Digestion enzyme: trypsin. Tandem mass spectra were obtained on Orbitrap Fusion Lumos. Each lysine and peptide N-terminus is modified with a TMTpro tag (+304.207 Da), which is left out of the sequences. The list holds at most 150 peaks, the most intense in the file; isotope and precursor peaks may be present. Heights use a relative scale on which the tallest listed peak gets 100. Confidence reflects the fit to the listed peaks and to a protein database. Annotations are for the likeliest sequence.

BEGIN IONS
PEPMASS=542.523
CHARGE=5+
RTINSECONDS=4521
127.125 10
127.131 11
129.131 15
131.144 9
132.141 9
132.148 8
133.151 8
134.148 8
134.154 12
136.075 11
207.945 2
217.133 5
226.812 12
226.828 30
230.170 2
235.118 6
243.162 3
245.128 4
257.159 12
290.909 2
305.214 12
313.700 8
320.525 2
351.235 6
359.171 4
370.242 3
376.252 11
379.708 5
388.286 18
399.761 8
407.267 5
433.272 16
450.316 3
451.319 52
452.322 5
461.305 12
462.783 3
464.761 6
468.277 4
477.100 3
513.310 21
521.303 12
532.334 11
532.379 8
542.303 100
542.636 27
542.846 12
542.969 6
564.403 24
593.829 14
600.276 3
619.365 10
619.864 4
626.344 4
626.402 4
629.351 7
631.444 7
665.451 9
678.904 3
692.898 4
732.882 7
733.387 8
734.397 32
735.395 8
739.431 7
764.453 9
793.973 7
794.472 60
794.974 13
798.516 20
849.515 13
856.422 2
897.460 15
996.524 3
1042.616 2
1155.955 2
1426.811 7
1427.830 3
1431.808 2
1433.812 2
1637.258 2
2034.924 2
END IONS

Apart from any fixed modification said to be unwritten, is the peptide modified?
Negative.

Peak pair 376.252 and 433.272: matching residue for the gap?
A gap of 57.020 fits glycine (G), residue mass 57.021.

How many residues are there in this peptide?
17 residues long.

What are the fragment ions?
127.125: reporter; 127.131: reporter; 129.131: reporter; 131.144: reporter; 132.141: reporter; 132.148: reporter; 133.151: reporter; 134.148: reporter; 134.154: reporter; 136.075: Y immonium; 305.214: cleaved tag; 359.171: int PFN; 376.252: b1; 433.272: b2; 451.319: y1; 452.322: y1 13C; 564.403: y2; 631.444: int VVK; 665.451: y3; 734.397: b5; 735.395: b5 13C; 764.453: b9^2; 897.460: b6; 996.524: b7

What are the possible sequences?
AGVSDYVVKPFNSATLK
Probability correct: 0.99

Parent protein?
Chemotaxis protein CheY (cheY, Q6MM23), residues 119 to 135.

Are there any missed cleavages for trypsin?
Zero missed sites.